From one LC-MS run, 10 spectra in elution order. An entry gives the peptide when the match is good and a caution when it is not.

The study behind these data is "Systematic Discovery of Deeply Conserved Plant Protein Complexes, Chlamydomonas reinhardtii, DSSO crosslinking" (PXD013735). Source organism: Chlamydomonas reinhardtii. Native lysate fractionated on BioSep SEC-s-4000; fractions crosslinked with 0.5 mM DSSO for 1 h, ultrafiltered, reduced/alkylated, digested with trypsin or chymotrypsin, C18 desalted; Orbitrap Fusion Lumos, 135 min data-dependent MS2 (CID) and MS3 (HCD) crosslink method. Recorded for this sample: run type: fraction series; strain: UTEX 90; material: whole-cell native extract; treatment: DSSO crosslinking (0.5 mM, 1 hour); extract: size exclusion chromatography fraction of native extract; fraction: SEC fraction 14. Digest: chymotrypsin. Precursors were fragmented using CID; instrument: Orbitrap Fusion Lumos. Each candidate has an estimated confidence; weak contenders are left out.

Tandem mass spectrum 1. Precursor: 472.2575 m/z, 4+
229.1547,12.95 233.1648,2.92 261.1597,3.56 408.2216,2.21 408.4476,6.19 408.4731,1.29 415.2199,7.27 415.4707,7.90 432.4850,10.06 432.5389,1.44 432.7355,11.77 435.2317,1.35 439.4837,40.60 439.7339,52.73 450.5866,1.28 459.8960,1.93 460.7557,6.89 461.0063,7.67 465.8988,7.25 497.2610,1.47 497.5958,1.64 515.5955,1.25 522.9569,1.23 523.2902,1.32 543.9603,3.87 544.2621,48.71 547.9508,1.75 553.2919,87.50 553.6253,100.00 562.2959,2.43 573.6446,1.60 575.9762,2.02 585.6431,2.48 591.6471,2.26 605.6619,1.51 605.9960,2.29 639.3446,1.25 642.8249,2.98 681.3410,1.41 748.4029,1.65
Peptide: APKPSAGPHKQREC[+57.0215]LPL
Certainty: 0.60
Could also be: none of these, 0.40
Observed mass: 1885.001 Da
Labelled peaks:
229.1547 → y2
515.5955 → b14+++
553.2919 → b15+++
553.6253 → b15+++ 13C
585.6431 → b16+++
605.6619 → y16+++
605.9960 → y16+++ 13C
639.3446 → y10++

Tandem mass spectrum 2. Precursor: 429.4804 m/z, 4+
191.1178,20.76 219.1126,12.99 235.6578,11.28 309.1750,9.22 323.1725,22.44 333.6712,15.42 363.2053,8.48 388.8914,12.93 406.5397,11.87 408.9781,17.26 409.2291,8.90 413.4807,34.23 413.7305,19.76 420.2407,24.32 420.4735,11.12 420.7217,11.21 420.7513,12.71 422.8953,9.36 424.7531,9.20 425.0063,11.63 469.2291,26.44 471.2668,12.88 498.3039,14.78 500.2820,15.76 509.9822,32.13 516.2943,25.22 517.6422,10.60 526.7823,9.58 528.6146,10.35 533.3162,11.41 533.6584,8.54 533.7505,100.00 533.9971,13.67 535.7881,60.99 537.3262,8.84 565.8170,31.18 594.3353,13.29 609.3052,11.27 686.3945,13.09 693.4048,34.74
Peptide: VREIM[+15.9949]ETNARLRPN
Certainty: 0.90
Modified residues: oxidation on M5 | Explained intensity: 26% | Bond coverage: 3 of 13 | Protein match: Coatomer subunit beta (CHLRE_04g217921v5, A0A2K3DTG4) | Observed mass: 1713.892 Da | Residues the ladder does not order: V1-I4, T7-N14
Labelled peaks:
323.1725 → b5++
406.5397 → y10+++
413.4807 → p-CH4SO++++
413.7305 → p-CH4SO++++ 13C
471.2668 → y8++
498.3039 → b4
526.7823 → y9-H2O++
535.7881 → y9++
609.3052 → y10++

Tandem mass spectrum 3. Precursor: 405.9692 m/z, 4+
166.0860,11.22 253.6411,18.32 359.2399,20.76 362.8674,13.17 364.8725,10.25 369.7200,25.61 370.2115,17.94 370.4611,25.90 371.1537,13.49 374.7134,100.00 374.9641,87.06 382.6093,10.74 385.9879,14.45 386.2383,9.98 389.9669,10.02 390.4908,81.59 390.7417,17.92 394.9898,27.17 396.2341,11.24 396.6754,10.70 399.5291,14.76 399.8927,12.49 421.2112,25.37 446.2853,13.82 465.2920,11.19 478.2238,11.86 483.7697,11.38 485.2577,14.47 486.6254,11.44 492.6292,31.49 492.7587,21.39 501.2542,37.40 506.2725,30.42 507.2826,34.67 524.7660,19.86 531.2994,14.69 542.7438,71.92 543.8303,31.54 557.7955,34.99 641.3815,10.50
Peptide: KETEAQRTGIM[+15.9949]ARL via the M+1 peak
Certainty: 0.75
Could also be: none of these, 0.25
Observed mass: 1619.848 Da (M+1 peak)
Labelled peaks:
253.6411 → y4++
359.2399 → y3
421.2112 → b11+++
501.2542 → b9++
506.2725 → y4
531.2994 → y9++
557.7955 → b10++

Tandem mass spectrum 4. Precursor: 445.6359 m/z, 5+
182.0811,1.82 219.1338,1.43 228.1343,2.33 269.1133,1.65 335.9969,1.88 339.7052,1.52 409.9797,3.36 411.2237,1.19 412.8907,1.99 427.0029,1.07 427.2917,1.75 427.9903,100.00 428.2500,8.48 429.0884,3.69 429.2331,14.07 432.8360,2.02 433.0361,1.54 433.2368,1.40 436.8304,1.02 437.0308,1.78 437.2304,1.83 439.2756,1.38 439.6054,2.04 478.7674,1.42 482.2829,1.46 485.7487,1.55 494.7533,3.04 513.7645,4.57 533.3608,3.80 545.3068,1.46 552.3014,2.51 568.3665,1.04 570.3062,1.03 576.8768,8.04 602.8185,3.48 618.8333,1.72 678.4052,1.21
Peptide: GRRM[+15.9949]AEIGTPIHDRVTRGW
Certainty: 0.60
Could also be: none of these, 0.40
Observed mass: 2223.143 Da
Labelled peaks:
412.8907 → y10+++
432.8360 → p-CH4SO^5
433.0361 → p-CH4SO^5 13C
433.2368 → p-CH4SO^5 13C2
485.7487 → b9-H2O++
494.7533 → b9++
513.7645 → y8++
570.3062 → y9++
618.8333 → y10++

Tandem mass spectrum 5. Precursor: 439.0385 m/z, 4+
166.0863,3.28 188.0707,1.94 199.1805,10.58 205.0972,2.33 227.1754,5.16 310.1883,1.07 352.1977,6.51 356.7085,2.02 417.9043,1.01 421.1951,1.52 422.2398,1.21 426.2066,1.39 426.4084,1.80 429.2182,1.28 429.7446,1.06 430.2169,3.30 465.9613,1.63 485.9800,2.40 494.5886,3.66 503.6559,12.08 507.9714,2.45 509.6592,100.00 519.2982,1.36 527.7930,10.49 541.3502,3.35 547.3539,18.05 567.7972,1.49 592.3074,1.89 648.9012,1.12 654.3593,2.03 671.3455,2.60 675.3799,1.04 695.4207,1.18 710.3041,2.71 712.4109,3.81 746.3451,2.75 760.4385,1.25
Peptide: IIAGKDKGKVGTIIKVL
Certainty: 0.80
Could also be: none of these, 0.20
Observed mass: 1752.125 Da
Labelled peaks:
199.1805 → a2
227.1754 → b2
485.9800 → y14+++
509.6592 → y15+++
541.3502 → b16+++
547.3539 → y16+++

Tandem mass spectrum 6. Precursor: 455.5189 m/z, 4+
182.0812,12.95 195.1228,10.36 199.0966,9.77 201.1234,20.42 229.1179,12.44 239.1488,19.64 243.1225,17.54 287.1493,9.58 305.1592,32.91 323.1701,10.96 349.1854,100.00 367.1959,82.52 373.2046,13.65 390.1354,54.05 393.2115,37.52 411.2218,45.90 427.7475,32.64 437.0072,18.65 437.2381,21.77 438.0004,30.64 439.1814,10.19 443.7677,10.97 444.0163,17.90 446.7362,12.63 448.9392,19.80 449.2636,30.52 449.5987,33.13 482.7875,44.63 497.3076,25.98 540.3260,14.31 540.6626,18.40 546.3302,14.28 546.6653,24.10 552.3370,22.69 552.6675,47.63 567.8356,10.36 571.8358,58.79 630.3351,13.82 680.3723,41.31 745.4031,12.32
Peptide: RQLAPRLEARGIKFY via the M+1 peak
Certainty: 0.55
Could also be: none of these, 0.45
Observed mass: 1818.046 Da (M+1 peak)
Labelled peaks:
182.0812 → y1
427.7475 → y7++
482.7875 → b8++
497.3076 → b13+++
546.3302 → b14+++
546.6653 → b14+++ 13C

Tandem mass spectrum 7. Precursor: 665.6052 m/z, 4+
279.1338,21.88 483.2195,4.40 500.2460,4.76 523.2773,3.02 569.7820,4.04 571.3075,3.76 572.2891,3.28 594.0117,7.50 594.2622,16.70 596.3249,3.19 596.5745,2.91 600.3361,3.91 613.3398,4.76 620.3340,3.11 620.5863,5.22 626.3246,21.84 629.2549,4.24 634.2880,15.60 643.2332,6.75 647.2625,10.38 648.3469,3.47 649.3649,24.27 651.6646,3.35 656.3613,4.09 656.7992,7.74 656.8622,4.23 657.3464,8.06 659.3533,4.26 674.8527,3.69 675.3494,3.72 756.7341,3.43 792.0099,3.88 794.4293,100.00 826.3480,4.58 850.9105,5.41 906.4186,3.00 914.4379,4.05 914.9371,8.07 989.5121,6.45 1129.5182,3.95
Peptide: RGATPGTPDRELPPPKGEKPWLPY
Certainty: 0.90
Modified residues: none | Explained intensity: 48% | Bond coverage: 7 of 23 | Protein match: Lipoxygenase (CHLRE_12g512300v5, A0A2K3D2I6) | Observed mass: 2658.392 Da | Residues the ladder does not order: R1-E11, P14-K16, G17-K19, P20-W21, P23-Y24
Labelled peaks:
279.1338 → y2
569.7820 → b11++
626.3246 → b12++
656.3613 → y11++
656.8622 → y11++ 13C
674.8527 → b13++
675.3494 → y5
756.7341 → b21+++
794.4293 → b22+++
989.5121 → y8

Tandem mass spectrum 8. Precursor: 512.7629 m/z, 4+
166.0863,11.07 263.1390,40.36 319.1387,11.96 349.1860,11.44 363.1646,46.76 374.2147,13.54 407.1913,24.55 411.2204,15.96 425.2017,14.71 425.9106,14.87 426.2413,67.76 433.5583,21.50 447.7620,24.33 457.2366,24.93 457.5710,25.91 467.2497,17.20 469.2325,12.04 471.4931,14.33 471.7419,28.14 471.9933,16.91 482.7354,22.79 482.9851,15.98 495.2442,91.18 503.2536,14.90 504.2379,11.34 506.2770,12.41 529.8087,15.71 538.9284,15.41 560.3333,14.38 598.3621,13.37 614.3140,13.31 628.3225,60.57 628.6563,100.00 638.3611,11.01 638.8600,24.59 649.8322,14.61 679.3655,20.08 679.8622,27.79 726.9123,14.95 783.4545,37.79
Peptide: unidentified
Observed mass: 2047.022 Da

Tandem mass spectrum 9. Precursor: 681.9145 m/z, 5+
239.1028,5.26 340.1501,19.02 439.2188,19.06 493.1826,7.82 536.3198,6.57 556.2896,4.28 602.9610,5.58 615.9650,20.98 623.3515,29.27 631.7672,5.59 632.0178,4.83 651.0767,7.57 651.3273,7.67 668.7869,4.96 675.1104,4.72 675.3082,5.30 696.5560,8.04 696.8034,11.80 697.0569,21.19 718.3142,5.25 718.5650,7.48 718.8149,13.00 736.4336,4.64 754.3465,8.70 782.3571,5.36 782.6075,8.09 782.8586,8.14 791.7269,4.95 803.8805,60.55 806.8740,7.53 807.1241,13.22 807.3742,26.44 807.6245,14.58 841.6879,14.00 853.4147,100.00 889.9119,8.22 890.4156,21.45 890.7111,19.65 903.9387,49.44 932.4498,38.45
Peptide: ASAPRTEDC[+57.0215]VGC[+57.0215]KRC[+57.0215]ETAC[+57.0215]PTDFLSVRVY
Certainty: 0.60
Could also be: none of these, 0.40
Observed mass: 3404.536 Da
Labelled peaks:
536.3198 → y4
623.3515 → y5
736.4336 → y6
841.6879 → b22+++
890.7111 → b23+++

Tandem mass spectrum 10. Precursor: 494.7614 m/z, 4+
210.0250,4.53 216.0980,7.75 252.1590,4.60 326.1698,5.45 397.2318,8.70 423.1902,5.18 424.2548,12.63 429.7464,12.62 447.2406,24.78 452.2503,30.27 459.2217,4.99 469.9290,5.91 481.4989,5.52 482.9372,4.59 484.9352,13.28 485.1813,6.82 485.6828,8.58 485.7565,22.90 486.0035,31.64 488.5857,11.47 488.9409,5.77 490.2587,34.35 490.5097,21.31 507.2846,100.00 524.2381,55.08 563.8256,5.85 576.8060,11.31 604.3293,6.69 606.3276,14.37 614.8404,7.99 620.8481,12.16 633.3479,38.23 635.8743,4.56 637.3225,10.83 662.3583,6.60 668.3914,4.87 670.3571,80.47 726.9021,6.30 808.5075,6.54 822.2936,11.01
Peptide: SVRGQIERVADQLTKEM[+15.9949]
Certainty: 0.90
Modified residues: oxidation on M17 | Explained intensity: 40% | Bond coverage: 5 of 16 | Protein match: ATP synthase delta chain, chloroplastic (ATPD, Q42687) | Observed mass: 1975.016 Da | Residues the ladder does not order: S1-D11, K15-E16
Labelled peaks:
423.1902 → y3
447.2406 → b12+++
484.9352 → b13+++
490.2587 → p-H2O++++
490.5097 → p-H2O++++ 13C
524.2381 → y4
604.3293 → b16+++
606.3276 → b11++
637.3225 → y5
670.3571 → b12++
726.9021 → b13++